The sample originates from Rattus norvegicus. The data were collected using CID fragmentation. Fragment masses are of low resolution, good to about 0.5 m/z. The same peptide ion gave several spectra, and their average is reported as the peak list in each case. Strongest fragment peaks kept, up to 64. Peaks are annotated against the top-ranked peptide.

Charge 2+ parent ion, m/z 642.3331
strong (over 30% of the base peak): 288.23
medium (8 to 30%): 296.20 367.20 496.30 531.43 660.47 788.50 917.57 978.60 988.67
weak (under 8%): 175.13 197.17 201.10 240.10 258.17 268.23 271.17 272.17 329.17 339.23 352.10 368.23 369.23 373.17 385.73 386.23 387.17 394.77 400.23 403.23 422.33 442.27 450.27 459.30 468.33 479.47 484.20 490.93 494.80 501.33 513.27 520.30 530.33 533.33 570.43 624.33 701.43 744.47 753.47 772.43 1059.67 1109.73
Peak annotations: 175.13: y1+ +R | 288.23: y2+ +I | 403.23: y3+ +D | 531.43: y4+ +K | 660.47: y5+ +E | 788.50: y6+ +Q | 394.77: y6++ | 917.57: y7+ +E | 459.30: y7++ | 988.67: y8+ +A | 494.80: y8++ | 1059.67: y9+ +A | 530.33: y9++ | 296.20: b3+ +Q[Gln->pyro-Glu]LA | 367.20: b4+ +A | 496.30: b5+ +E | 624.33: b6+ +Q | 753.47: b7+ +E | 1109.73: b10+ +KDI | 271.17: y2-NH3+ | 386.23: y3-NH3+ | 450.27: y7-H2O++ | 978.60: b9-H2O+ | 197.17: a2+ | 268.23: a3+ | 339.23: a4+ | 368.23: b4+ iso1 | 387.17: y3-NH3+ iso1
Putative peptide: Q[Gln->pyro-Glu]LAAEQEKDIR, probability 99%
Modifications: cyclisation to pyroglutamate on Q1
Formula: C54H90N16O20
Theoretical neutral mass: 1282.6517 Da
Explained intensity: 84%
Backbone bonds with an ion: 9 of 10
Protein match: Electron transfer flavoprotein-ubiquinone oxidoreductase, mitochondrial (Etfdh, Q6UPE1)
Location: 88-98